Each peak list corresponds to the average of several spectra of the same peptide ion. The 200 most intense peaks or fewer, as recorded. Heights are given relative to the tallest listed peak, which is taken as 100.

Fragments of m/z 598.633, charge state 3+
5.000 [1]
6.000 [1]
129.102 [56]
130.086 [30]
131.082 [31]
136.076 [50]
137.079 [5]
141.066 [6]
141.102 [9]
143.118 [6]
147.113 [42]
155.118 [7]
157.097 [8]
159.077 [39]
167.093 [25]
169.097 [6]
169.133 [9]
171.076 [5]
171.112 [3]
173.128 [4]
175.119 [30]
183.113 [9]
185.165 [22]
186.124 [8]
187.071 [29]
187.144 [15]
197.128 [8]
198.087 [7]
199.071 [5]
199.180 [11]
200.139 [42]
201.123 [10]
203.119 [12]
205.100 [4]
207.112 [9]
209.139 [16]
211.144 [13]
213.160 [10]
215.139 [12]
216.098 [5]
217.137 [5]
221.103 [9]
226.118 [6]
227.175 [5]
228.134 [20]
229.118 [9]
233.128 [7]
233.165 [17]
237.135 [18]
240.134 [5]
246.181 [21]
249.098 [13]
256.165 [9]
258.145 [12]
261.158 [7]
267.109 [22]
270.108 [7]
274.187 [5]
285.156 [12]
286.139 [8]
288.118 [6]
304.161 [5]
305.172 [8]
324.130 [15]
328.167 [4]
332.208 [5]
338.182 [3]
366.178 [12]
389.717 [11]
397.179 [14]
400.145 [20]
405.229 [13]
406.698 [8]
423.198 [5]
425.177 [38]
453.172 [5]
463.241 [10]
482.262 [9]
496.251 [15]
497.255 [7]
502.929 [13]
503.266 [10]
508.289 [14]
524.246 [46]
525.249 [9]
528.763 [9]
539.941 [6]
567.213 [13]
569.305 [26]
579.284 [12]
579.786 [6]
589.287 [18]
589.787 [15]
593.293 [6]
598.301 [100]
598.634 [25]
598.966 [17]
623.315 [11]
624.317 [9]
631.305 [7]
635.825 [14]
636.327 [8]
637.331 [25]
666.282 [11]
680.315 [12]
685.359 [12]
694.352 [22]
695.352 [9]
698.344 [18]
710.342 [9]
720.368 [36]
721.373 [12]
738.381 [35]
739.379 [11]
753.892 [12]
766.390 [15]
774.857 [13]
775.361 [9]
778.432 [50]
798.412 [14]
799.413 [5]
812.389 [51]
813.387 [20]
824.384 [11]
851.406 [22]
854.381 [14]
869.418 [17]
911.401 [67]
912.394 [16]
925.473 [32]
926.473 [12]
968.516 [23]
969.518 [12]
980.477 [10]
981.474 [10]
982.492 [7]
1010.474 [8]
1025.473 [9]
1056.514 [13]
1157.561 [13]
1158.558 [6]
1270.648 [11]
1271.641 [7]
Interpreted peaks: 147.113 -> y1, 246.181 -> y2, 569.305 -> y4, 285.156 -> y4++, 698.344 -> y5, 812.389 -> y6, 406.698 -> y6++, 925.473 -> y7, 463.241 -> y7++, 1056.514 -> y8, 528.763 -> y8++, 1157.561 -> y9, 579.284 -> y9++, 1270.648 -> y10, 635.825 -> y10++, 685.359 -> y11++, 753.892 -> y12++, 502.929 -> y12+++, 159.077 -> b2, 288.118 -> b3, 425.177 -> b4, 524.246 -> b5, 637.331 -> b6, 738.381 -> b7, 869.418 -> b8, 710.342 -> b12++, 774.857 -> b13++, 129.102 -> y1-H2O, 130.086 -> y1-NH3, 141.066 -> b2-H2O, 270.108 -> b3-H2O, 720.368 -> b7-H2O, 851.406 -> b8-H2O, 131.082 -> a2, 397.179 -> a4, 496.251 -> a5, 598.634 -> prec+++, 185.165 -> internal-VL-CO, 187.144 -> internal-LT-CO, 197.128 -> internal-LT-H2O, 200.139 -> internal-LN-CO, 201.123 -> internal-EV-CO, 209.139 -> internal-HV-CO, 213.160 -> internal-VL, 215.139 -> internal-LT, 228.134 -> internal-LN, 229.118 -> internal-EV, 237.135 -> internal-HV, 249.098 -> internal-EH-H2O, 267.109 -> internal-EH, 324.130 -> internal-EH(+57.02), 366.178 -> internal-EHV, 423.198 -> internal-H(+57.02)EV, 453.172 -> internal-EH(+57.02)E, 567.213 -> internal-NEH(+57.02)E, 497.255 -> a5 13C, 503.266 -> y12+++ 13C, 525.249 -> b5 13C, 579.786 -> y9++ 13C, 598.966 -> prec+++ 13C, 636.327 -> y10++ 13C, 721.373 -> b7-H2O 13C, 739.379 -> b7 13C, 775.361 -> b13++ 13C, 813.387 -> y6 13C, 926.473 -> y7 13C, 1158.558 -> y9 13C, 1271.641 -> y10 13C
Shortlist:
  SAEHVLTMLNEH(+57.02)EVK | fairly high, 90%
  SAEHVLTMLNEHE(+57.02)VK | very low, 10%
Theoretical neutral mass: 1792.8778 Da
Organism: Escherichia coli
Residues whose order the peaks leave open: S1-A2

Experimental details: Taxonomy: Escherichia coli. Acquired with HCD fragmentation.